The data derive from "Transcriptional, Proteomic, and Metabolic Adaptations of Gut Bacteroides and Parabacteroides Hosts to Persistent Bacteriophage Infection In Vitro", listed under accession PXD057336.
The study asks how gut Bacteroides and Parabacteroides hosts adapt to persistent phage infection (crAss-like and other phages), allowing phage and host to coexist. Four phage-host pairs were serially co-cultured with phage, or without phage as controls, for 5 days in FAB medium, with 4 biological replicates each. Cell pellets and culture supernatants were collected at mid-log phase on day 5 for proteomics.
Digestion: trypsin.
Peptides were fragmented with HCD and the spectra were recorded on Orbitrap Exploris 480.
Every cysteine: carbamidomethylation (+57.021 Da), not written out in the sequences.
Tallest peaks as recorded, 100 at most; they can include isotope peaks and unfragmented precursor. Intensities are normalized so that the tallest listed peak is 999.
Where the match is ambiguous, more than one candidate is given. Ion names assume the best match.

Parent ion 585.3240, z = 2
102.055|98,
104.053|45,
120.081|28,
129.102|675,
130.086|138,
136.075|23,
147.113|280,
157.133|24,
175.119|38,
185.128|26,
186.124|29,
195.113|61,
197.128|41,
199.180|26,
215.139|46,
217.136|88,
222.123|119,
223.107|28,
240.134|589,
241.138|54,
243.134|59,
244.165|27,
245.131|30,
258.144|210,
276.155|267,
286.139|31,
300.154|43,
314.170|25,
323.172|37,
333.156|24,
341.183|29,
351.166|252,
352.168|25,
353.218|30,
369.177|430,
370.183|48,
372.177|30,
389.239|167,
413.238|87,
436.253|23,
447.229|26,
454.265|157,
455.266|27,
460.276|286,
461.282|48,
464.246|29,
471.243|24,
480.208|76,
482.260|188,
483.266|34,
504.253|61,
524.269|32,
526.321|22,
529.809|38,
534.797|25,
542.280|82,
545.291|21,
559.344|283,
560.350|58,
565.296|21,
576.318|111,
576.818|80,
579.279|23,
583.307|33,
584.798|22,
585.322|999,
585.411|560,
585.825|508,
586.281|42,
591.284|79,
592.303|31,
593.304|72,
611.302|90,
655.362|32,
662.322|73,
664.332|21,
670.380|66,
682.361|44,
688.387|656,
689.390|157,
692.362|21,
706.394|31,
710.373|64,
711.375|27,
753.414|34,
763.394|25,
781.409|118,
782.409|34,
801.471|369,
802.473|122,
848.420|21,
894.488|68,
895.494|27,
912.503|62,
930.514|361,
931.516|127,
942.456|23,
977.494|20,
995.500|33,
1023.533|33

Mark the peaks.
- 585.322: p^2
- 129.102: y1-H2O
- 688.387: y6
- 240.134: b2
- 585.825: p^2 M+1
- 369.177: b3
- 801.471: y7
- 930.514: y8
- 460.276: y4
- 559.344: y5
- 147.113: y1
- 276.155: y2
- 351.166: b3-H2O
- 258.144: y2-H2O
- 482.260: b4
- 389.239: y3
- 454.265: a4
- 689.390: y6 M+1
- 130.086: y1-NH3
- 931.516: y8 M+1
- 802.473: y7 M+1
- 222.123: b2-H2O
- 781.409: b7
- 576.318: p-H2O^2
- 102.055: E immonium
- 611.302: b5
- 413.238: internal-IEVA
- 576.818: p-H2O^2 M+1
- 894.488: b8
- 670.380: y6-H2O
- 710.373: b6
- 912.503: y8-H2O
- 243.134: internal-EI
- 560.350: y5 M+1
- 241.138: b2 M+1
- 370.183: b3 M+1
- 461.282: y4 M+1
- 215.139: internal-EI-CO
- 300.154: internal-EVA
- 529.809: y9^2
- 483.266: b4 M+1
- 782.409: b7 M+1
- 753.414: a7
- 1023.533: b9
- 583.307: a5
- 372.177: internal-EIE
- 464.246: b4-H2O
- 341.183: a3
- 223.107: b2-NH3
- 895.494: b8 M+1
- 711.375: b6 M+1
- 455.266: a4 M+1
- 185.128: internal-AI
- 352.168: b3-H2O M+1
- 763.394: b7-H2O
- 314.170: internal-AIE
- 157.133: internal-AI-CO
- 471.243: internal-EIEV
- 692.362: b6-H2O

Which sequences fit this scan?
(pyro)-QKEIEVAIEK (99%)
Looks chimeric with: MLAGKPYFSVASGGGTGR, charge 3, m/z 585.96; its peaks: y1 175.119, b2 245.131, y5 447.229, y6 504.253, y7 591.284, y8 662.322, y10 848.420, b9 995.500